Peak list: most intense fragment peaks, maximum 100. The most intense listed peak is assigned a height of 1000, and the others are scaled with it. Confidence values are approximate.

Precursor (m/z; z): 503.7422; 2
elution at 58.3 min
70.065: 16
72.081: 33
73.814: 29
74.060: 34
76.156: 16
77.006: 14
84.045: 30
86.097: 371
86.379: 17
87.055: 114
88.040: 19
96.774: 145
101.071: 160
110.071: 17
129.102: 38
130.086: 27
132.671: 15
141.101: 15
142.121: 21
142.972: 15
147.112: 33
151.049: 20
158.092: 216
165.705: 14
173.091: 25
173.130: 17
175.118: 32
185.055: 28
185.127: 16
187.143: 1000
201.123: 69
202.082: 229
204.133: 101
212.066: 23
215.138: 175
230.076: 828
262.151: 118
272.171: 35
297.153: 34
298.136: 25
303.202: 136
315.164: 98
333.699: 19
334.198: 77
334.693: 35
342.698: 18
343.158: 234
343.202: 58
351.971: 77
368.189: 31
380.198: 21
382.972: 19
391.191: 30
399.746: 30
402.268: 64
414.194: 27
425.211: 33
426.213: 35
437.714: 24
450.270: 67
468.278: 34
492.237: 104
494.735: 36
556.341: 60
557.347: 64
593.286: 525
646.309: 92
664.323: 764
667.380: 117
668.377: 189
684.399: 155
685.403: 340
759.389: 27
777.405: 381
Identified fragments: immonium T (74.060) | immonium E-H2O (84.045) | immonium L/I (86.097) | a1+ (87.055) | immonium D (88.040) | y1-NH3+ (158.092) | internal AT (173.091) | y1+ (175.118) | internal LA (185.127) | a2+ (202.082) | b2-H2O+ (212.066) | b2+ (230.076) | y2+ (262.151) | a3+ (315.164) | b3+ (343.158) | y7-H2O++ (380.198) | y3+ (391.191) | b4+ (414.194) | y8-H2O++ (437.714) | y4+ (492.237) | precursor-H2O++ (494.735) | y5+ (593.286) | y6-H2O+ (646.309) | y6+ (664.323) | y7-H2O+ (759.389) | y7+ (777.405)
Assignment: (+57.02)-GDLATTESR (confidence 50%) or GD(+57.02)LATTESR (confidence 20%) or anything else (confidence 30%)
These differ only in where the modification sits.

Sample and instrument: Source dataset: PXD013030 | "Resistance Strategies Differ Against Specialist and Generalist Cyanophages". Protease used: trypsin. Acquisition: HCD on Q Exactive.